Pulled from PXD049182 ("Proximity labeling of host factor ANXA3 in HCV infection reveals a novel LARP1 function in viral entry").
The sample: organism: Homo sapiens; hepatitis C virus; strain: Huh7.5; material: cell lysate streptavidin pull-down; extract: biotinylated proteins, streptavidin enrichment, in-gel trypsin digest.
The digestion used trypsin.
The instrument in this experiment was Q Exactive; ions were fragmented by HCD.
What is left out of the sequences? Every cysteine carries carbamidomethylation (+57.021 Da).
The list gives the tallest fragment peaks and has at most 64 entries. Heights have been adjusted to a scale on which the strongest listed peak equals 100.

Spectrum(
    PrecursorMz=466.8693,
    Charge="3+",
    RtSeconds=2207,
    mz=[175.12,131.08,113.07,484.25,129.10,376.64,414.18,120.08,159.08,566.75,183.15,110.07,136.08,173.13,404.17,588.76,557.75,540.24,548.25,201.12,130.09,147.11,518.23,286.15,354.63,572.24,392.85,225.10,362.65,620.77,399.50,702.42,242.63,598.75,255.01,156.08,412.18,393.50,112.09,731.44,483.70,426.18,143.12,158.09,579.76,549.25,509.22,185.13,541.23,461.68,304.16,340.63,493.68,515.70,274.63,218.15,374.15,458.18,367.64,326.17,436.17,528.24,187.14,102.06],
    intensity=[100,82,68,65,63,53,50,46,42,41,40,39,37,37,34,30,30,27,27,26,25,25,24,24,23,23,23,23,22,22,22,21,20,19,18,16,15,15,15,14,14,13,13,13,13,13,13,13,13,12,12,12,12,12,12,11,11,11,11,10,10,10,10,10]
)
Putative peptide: GTPLDTEVPM(ox)ER plus a calcium ion in place of two protons (+37.947 Da), site not determined
Estimated confidence: 0.90
Peak annotations: 175.12 = y(1); 131.08 = a(2); 484.25 = y(4)-CH4SO; 414.18 = y(10)+++; 159.08 = b(2); 588.76 = y(10)-CH4SO++; 540.24 = y(9)-CH4SO++; 548.25 = y(4); 286.15 = y(2)-H2O; 572.24 = y(9)++; 620.77 = y(10)++; 242.63 = y(4)-CH4SO++; 112.09 = imm R-NH3; 483.70 = y(8)-CH4SO++; 158.09 = y(1)-NH3; 304.16 = y(2); 515.70 = y(8)++; 274.63 = y(4)++; 326.17 = internal-EVP; 102.06 = imm E